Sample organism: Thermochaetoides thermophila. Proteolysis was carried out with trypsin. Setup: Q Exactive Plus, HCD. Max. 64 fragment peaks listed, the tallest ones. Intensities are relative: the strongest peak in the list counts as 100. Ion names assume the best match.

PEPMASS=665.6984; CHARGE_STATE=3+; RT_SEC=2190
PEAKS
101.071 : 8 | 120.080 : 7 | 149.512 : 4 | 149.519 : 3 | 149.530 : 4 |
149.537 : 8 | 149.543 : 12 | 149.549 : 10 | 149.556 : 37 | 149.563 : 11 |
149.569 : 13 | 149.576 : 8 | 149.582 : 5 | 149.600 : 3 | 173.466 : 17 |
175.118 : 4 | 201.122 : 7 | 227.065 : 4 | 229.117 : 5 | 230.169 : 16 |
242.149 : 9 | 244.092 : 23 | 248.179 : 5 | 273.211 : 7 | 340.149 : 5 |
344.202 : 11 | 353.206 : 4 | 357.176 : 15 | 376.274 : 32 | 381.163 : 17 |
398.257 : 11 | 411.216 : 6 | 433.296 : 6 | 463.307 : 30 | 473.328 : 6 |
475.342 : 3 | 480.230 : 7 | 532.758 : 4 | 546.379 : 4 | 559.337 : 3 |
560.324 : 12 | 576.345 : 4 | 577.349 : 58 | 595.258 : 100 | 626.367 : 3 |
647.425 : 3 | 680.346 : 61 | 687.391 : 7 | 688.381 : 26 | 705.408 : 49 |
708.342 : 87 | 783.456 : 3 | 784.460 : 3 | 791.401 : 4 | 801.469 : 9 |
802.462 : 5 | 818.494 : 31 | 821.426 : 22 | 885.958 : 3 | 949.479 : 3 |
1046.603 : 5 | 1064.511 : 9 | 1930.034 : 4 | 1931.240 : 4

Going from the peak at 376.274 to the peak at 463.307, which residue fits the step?
A difference of 87.033 is observed; it matches serine (S), residue mass 87.032.

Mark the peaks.
101.071 imm. Q, 201.122 internal DI-CO, 229.117 internal DI, 230.169 cleaved tag, 242.149 internal LQ, 244.092 internal QD, 344.202 y4-H2O++, 353.206 y4++, 357.176 internal LQD, 376.274 y1, 381.163 b1, 463.307 y2, 480.230 b2, 559.337 y3-H2O, 560.324 y3-NH3, 577.349 y3, 595.258 b3, 680.346 a4, 687.391 y4-H2O, 688.381 y4-NH3, 705.408 y4, 708.342 b4, 801.469 y5-NH3, 818.494 y5, 821.426 b5, 949.479 b6, 1046.603 y7, 1064.511 b7

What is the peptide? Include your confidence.
(tmt)-C(triox)VDILQDILQNSK(tmt) - 90%

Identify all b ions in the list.
b1, b2, b3, b4, b5, b6 and b7.

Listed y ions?
y1, y2, y3, y4, y5 and y7.

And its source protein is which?
mitochondrial processing peptidase (CTHT_0055060, G0SBW8, Chaetomium thermophilum), residues 174 to 186.

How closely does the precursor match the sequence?
m/z calculated: 665.6993. Resulting error: -1.3 ppm.